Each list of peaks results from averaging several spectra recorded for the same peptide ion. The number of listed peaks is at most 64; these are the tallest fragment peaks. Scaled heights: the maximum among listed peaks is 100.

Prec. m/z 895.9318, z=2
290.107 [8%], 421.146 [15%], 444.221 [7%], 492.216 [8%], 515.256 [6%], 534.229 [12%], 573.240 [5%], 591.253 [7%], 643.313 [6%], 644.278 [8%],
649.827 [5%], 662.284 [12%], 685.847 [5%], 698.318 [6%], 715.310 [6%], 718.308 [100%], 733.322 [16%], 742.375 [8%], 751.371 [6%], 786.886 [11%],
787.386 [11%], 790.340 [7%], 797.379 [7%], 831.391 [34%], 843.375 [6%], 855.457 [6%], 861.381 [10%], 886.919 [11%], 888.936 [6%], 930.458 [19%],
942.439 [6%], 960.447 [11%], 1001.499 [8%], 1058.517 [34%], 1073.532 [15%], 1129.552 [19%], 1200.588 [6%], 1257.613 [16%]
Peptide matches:
1. W(ox)AM(ox)LGAAGAVIPEAC(cam)NK (probable)
Elemental formula: C77H123N21O24S2
Order taken from the database: W1-M3, P12-E13, A14-K17
Fragment matches: [(718.31, "y6"), (831.39, "y7"), (1058.52, "y10"), (1129.55, "y11"), (930.46, "y8"), (1257.61, "y13"), (733.32, "b7"), (421.15, "b3"), (1073.53, "b11"), (662.28, "b6"), (534.23, "b4"), (886.92, "p-H2O 2+"), (960.45, "b10"), (861.38, "b9"), (644.28, "b6-H2O"), (1001.50, "y9"), (492.22, "y4"), (591.25, "b5"), (790.34, "b8"), (797.38, "b9-CH4SO"), (942.44, "b10-H2O"), (1200.59, "y12"), (843.38, "b9-H2O"), (715.31, "b7-H2O"), (573.24, "b5-H2O"), (685.85, "y14 2+")]

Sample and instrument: Sample origin: Zea mays. Method used for fragmentation: CID.